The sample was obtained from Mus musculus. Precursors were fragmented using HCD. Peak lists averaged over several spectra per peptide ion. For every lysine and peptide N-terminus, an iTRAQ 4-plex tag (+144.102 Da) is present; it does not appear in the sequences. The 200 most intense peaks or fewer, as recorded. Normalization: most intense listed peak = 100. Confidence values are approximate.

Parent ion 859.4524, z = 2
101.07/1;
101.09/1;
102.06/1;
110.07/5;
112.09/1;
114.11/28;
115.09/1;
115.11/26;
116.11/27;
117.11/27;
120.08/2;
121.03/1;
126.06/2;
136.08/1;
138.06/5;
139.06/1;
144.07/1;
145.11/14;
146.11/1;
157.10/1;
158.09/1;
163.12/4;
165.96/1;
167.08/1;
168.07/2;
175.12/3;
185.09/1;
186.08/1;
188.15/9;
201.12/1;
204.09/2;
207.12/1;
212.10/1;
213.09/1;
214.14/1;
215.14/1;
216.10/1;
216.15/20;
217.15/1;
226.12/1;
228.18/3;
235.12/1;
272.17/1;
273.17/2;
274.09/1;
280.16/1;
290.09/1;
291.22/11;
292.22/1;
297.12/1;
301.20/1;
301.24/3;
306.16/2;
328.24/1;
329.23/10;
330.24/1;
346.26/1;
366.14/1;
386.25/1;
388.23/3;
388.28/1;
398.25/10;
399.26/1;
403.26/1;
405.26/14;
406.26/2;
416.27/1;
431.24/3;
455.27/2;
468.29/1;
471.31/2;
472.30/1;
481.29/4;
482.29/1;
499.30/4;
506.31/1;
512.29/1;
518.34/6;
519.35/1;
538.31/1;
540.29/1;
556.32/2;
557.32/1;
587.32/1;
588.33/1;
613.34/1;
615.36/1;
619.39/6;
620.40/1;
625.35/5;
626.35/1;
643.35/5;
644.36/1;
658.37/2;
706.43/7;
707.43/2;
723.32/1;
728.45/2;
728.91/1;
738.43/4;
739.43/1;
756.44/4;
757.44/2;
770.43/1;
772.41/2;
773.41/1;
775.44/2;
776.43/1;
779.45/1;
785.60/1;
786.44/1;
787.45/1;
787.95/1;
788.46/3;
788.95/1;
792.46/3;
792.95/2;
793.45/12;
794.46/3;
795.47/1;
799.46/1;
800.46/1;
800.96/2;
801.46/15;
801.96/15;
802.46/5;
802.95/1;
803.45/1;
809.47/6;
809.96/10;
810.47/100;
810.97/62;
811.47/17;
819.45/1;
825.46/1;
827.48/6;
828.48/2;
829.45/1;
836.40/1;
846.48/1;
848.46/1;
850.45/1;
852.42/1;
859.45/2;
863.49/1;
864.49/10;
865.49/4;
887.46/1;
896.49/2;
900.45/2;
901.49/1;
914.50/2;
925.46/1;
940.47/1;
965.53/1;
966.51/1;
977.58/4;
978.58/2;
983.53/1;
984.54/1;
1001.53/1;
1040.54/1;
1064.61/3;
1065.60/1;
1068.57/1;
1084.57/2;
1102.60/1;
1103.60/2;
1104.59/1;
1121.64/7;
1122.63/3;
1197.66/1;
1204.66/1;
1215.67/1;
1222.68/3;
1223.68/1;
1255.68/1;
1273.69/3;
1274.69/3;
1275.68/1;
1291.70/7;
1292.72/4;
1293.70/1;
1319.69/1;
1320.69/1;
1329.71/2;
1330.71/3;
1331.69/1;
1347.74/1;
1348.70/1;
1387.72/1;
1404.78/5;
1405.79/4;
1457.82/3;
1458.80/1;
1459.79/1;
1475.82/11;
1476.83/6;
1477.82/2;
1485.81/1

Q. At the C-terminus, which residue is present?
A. It is lysine (K).

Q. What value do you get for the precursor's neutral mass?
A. A neutral mass of 1716.890 Da follows from (m/z − 1.00728) × 2.

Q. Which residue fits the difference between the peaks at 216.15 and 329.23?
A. Gap of 113.08 observed, consistent with residue mass 113.08 for leucine or isoleucine (L/I).

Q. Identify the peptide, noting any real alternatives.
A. AIS(ph)TGSLASSTINK
Match confidence: near certain, 98%

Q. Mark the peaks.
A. tag reporter (114.11); tag reporter (115.11); tag reporter (116.11); tag reporter (117.11); whole tag (145.11); whole tag+i (146.11); a1 (188.15); int. SL (201.12); int. TI (215.14); b1 (216.15); b1+i (217.15); y1 (291.22); y1+i (292.22); a2 (301.24); b2 (329.23); b2+i (330.24); y2-NH3 (388.23); b3-H3PO4 (398.25); b3-H3PO4+i (399.26); y2 (405.26); y2+i (406.26); b4-H3PO4 (499.30); y3 (518.34); y3+i (519.35); b5-H3PO4 (556.32); b5-H3PO4+i (557.32); y4 (619.39); y4+i (620.40); b6-H3PO4 (643.35); b6-H3PO4+i (644.36); y5 (706.43); y5+i (707.43); b6-H2O (723.32); b7-H3PO4 (756.44); b7-H3PO4+i (757.44); y6-H2O (775.44); y6-NH3 (776.43); y6 (793.45); y6+i (794.46); y6+2i (795.47); parent-H3PO4^2 (810.47); parent-H3PO4^2+i (810.97); parent-H3PO4^2+2i (811.47); b8-H3PO4 (827.48); b8-H3PO4+i (828.48); b7-H2O (836.40); y7-H2O (846.48); parent-H2O^2 (850.45); parent^2 (859.45); y7 (864.49); y7+i (865.49); b9-H3PO4 (914.50); b8 (925.46); y8 (977.58); y8+i (978.58); y9 (1064.61); y9+i (1065.60); b11-H3PO4 (1102.60); y10 (1121.64); y10+i (1122.63); y11-H2O (1204.66); b12-H3PO4 (1215.67); y11 (1222.68); y11+i (1223.68); y12-H3PO4 (1291.70); y12-H3PO4+i (1292.72); y12-H3PO4+2i (1293.70); b13-H3PO4 (1329.71); b13-H3PO4+i (1330.71); b13-H3PO4+2i (1331.69); y13-H3PO4 (1404.78); y13-H3PO4+i (1405.79)

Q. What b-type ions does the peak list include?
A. b1, b2 and b8.

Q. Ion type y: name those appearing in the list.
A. y1, y2, y3, y4, y5, y6, y7, y8, y9, y10 and y11.